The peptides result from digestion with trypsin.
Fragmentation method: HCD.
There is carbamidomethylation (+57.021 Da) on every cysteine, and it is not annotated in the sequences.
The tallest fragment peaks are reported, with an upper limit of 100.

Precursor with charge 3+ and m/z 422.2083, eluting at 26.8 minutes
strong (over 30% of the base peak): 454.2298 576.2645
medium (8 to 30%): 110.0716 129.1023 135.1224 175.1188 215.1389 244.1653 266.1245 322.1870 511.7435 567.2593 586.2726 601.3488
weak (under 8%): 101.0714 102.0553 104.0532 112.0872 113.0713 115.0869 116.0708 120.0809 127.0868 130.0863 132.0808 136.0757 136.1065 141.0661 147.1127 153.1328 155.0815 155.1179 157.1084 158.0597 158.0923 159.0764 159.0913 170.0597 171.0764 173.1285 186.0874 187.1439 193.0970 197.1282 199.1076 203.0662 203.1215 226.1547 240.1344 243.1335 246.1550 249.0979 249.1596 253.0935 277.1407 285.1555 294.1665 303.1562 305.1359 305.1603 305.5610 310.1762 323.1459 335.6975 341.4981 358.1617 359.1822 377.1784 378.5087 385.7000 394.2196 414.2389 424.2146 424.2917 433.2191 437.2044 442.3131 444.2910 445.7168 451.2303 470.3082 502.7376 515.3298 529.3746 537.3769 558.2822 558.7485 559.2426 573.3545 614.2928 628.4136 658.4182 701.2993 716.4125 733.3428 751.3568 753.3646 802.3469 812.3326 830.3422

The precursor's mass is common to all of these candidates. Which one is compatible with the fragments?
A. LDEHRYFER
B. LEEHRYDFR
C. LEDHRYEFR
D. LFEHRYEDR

C, namely LEDHRYEFR. Matches among the b and y ions: 7 for A, 5 for B, 10 for C and 3 for D.

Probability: 0.99
Annotated peaks: 102.0553 imm E, 110.0716 imm H, 112.0872 imm R-NH3, 120.0809 imm F, 136.0757 imm Y, 157.1084 y1-H2O, 158.0923 y1-NH3, 175.1188 y1, 215.1389 a2, 243.1335 b2, 253.0935 internal DH, 294.1665 internal HR, 303.1562 y6 3+, 305.1603 y2-NH3, 322.1870 y2, 341.4981 y7 3+, 358.1617 b3, 385.7000 y5 2+, 433.2191 y3-H2O, 445.7168 y6-NH3 2+, 451.2303 y3, 454.2298 y6 2+, 502.7376 y7-H2O 2+, 511.7435 y7 2+, 567.2593 y8-H2O 2+, 576.2645 y8 2+, 586.2726 internal HRYE, 614.2928 y4, 753.3646 y5-NH3